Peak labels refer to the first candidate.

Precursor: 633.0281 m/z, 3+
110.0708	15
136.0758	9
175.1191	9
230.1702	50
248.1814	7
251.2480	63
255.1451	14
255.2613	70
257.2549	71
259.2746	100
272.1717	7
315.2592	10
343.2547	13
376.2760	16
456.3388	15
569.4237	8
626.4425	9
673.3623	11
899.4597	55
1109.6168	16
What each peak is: 175.12: y(1)+ | 230.17: tag ion | 255.15: y(2)-NH3+ | 272.17: y(2)+ | 315.26: a(1)+ | 343.25: b(1)+ | 456.34: b(2)+ | 569.42: b(3)+ | 626.44: b(4)+ | 673.36: y(6)+ | 899.46: y(8)+
Possible peptides:
- (tmt)-ILLGTDRPELSNSPR [0.99]
PTMs: a TMT 6/10/11-plex tag on the N-terminus
Precursor error: -0.4 ppm
Intensity explained: 35%
Backbone bonds with an ion: 8 of 14
Species: Mytilus galloprovincialis
Precursor neutral mass: 1896.062 Da
Residues whose order the peaks leave open: T5-R7, P8-E9, L10-S13

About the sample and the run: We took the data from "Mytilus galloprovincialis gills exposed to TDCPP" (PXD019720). Derived from Mytilus galloprovincialis. Sample conditions: run type: fraction series; material: gills; mixed conditions: control, solvent control (acetone) and TDCPP 10 µg/L at 7 and 28 days; extract: high pH reversed-phase peptide fraction; fraction: fraction 6. Proteins were cut into peptides with trypsin. The mass spectrometer used for acquisition was LTQ Orbitrap Elite.